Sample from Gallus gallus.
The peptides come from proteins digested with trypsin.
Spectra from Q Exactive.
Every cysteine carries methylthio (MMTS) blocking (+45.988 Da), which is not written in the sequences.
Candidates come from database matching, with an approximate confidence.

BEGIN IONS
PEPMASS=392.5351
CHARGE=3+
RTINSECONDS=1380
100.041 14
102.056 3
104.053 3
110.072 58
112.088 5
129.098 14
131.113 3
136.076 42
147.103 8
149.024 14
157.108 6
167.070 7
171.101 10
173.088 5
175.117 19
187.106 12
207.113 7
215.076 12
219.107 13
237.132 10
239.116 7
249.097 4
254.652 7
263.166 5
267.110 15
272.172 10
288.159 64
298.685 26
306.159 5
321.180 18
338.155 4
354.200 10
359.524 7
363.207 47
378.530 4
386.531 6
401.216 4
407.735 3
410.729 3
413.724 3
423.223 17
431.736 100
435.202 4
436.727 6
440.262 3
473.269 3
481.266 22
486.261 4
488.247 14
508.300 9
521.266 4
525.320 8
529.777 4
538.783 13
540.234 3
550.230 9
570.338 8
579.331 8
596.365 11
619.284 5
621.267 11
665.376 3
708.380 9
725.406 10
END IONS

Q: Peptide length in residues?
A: It has 10 residues.

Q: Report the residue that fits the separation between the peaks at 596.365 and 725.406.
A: gap=129.041; residue=glutamate (E); residue mass=129.043

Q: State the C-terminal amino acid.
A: Arginine, written R.

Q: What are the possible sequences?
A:
1) (+42.01)-GDVHEAPRPR (prob. 99%)

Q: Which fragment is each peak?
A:
100.041 b1
102.056 imm. E
110.072 imm. H
112.088 imm. R-NH3
157.108 y1-H2O
175.117 y1
237.132 int(VH)
239.116 int(HE-CO)
249.097 int(HE-H2O)
254.652 y4-NH3 2+
263.166 y4 2+
267.110 int(HE)
272.172 y2
288.159 y7 3+
298.685 y5 2+
321.180 y8 3+
354.200 y6-H2O 2+
359.524 y9 3+
363.207 y6 2+
386.531 parent-H2O 3+
423.223 y7-NH3 2+
431.736 y7 2+
435.202 int(HEAP)
481.266 y8 2+
508.300 y4-NH3
525.320 y4
529.777 y9-H2O 2+
538.783 y9 2+
579.331 y5-NH3
596.365 y5
708.380 y6-NH3
725.406 y6